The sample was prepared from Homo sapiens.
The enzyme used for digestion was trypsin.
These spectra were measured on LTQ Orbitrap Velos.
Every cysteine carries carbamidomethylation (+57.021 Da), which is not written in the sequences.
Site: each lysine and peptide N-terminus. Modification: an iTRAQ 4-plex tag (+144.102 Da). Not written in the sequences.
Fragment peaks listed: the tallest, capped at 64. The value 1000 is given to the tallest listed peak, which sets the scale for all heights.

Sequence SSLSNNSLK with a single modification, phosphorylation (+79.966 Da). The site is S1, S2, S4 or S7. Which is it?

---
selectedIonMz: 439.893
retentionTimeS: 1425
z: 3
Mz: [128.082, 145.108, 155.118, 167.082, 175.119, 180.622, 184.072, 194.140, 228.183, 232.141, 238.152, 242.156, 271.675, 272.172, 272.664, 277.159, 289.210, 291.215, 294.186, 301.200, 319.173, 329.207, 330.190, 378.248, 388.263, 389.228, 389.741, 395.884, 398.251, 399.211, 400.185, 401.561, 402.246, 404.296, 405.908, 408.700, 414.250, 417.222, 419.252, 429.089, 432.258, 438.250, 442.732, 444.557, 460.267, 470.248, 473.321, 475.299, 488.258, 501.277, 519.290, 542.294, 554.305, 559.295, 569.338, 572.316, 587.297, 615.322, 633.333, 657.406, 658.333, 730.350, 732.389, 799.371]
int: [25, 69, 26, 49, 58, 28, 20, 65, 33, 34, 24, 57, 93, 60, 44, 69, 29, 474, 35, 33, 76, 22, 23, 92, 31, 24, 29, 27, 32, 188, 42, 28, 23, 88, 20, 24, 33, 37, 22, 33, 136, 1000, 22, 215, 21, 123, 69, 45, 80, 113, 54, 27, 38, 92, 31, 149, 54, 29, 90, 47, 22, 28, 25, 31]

S7 carries the modification: SSLSNNS[+79.9663]LK. There is a fit between b4 at 519.290 and b5 at 633.333 and S7, and none between b4 at 519.290 and b5 at 633.333 and S4. A modification at S7 accounts for b2 at 319.173, b3 at 432.258 and b5 at 633.333, whereas one at S2 does not. The ion evidence from b2 at 319.173, b3 at 432.258 and b5 at 633.333 matches a modified S7 and not a modification on S1.

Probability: 0.99
Annotated peaks: 291.22 = y1, 432.26 = b3, 501.28 = b4-H2O, 633.33 = b5, 404.30 = y2, 319.17 = b2, 145.11 = intact tag, 473.32 = y3-H3PO4, 194.14 = y2-NH3^2, 519.29 = b4, 294.19 = y4-H3PO4^2, 232.14 = b1, 414.25 = b3-H2O, 615.32 = b5-H2O, 730.35 = b6-NH3